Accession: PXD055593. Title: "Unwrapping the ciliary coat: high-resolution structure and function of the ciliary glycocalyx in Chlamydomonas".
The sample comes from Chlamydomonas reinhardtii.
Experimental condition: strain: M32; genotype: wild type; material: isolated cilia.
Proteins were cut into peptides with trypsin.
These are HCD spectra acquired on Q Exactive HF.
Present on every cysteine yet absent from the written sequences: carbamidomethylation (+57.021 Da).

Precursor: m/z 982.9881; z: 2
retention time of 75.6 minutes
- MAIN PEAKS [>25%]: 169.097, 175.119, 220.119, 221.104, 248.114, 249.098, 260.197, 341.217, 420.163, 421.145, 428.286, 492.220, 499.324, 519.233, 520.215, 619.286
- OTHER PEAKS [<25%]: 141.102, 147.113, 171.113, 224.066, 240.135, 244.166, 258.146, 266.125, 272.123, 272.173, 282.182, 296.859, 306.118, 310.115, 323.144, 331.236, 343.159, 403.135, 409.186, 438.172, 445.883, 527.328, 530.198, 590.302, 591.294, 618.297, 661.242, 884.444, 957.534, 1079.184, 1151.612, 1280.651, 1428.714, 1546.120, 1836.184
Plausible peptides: {"QHGDVVAVTGDGTNDAPALK": 0.99}
Molecular formula: C82H133N25O31; Error: +0.9 ppm; Matched intensity: 65%; Bond coverage: 10 of 19; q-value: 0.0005; Protein's organism: Chlamydomonas reinhardtii; Observed mass: 1963.962 Da; Stretches of unproven order: Q1-H2, V6-T13, N14-D15
Assignments:
- y1, 147.113
- y2, 260.197
- y3, 331.236
- y4, 428.286
- y5, 499.324
- y15, 1428.714
- b2, 266.125
- b3, 323.144
- b4, 438.172
- b13 2+, 619.286
- b2-H2O, 248.114
- b2-NH3, 249.098
- b3-NH3, 306.118
- b4-H2O, 420.163
- b4-NH3, 421.145
- b5-H2O, 519.233
- b5-NH3, 520.215
- b6-H2O, 618.297
- internal AP-CO, 141.102
- internal AP, 169.097
- internal VA, 171.113
- internal APA, 240.135
- internal VTG, 258.146
- internal GDV, 272.123
- internal PAL, 282.182
- internal HGD, 310.115
- internal HGDV, 409.186